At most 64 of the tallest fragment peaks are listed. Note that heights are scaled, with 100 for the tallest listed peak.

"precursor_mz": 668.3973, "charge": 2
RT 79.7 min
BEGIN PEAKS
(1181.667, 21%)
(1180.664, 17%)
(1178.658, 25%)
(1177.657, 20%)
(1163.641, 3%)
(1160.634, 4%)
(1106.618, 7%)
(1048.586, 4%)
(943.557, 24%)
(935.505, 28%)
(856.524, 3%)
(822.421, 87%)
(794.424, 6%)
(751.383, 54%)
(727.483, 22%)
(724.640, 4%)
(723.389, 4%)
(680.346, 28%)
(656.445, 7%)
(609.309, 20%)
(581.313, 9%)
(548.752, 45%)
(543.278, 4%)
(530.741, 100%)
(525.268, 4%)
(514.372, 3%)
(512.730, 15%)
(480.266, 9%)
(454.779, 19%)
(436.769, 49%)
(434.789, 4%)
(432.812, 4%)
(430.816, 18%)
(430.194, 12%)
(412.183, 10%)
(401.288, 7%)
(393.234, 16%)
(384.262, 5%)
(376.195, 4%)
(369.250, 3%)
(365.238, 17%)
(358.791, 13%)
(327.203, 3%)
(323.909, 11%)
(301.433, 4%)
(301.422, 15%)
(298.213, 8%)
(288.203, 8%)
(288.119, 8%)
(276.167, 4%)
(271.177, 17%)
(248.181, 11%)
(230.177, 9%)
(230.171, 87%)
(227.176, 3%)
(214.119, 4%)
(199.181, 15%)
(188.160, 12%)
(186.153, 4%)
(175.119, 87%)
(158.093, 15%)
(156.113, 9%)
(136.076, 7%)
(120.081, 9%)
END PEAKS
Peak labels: {"136.076": "imm. Y", "158.093": "y1-NH3", "175.119": "y1", "199.181": "internal LL-CO", "214.119": "internal AAA", "227.176": "internal LL", "230.171": "intact tag", "271.177": "y2-NH3", "288.119": "internal SEA", "288.203": "y2", "298.213": "internal ALL", "327.203": "internal AAAL", "365.238": "a1", "369.250": "internal AALL", "384.262": "y3-NH3", "393.234": "b1", "401.288": "y3", "480.266": "b2", "514.372": "y4", "581.313": "a3", "609.309": "b3", "656.445": "y6", "680.346": "b4", "723.389": "a5", "727.483": "y7", "751.383": "b5", "794.424": "a6", "822.421": "b6", "856.524": "y8", "935.505": "b7", "943.557": "y9", "1048.586": "b8"}
Peptide call: [TMT6plex]-YSEAAALLIR
Reliability: 99%
Calculated monoisotopic mass: 1334.7761 Da; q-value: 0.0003; Neutral mass: 1334.780 Da; Stretches of unproven order: none

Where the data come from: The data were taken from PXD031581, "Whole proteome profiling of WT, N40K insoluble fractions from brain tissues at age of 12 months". Organism: Mus musculus. Conditions of this sample: run type: fraction series; material: hippocampus; time: 12 months of age; extract: RIPA-insoluble fraction (8 M urea, 2% SDS); tmt mix: wild type and N40K transgenic; fraction: 15. Cleaved with trypsin. Spectra were acquired by HCD fragmentation; the instrument was Q Exactive HF.